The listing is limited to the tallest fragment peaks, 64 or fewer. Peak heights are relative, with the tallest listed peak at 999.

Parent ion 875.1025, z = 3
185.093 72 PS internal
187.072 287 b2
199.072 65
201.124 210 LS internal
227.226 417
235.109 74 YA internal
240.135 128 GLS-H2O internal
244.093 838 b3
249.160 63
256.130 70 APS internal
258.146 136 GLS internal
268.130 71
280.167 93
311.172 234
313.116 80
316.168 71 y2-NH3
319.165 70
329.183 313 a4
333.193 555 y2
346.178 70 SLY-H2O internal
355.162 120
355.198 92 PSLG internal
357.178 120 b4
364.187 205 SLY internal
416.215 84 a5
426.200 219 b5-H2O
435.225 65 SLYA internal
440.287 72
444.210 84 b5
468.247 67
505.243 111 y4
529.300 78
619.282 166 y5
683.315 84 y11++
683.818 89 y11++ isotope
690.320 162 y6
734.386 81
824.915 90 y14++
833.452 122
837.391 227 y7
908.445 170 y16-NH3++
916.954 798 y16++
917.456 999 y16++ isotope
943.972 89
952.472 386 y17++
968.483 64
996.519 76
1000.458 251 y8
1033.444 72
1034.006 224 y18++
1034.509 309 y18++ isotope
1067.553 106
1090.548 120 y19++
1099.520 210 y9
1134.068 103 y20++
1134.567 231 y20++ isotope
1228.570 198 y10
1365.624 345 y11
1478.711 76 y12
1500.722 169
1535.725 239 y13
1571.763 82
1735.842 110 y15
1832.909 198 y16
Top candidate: ADGLSLYAPSLGLHEVYFANGDWK
ID confidence: confident
PTMs: none
Mass error: +3.9 ppm
Protein: Vitellogenin 2 (vtg2, Q1MTC4)

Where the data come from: Sampled organism(s): Danio rerio. The digestion used trypsin. Frag. method: HCD.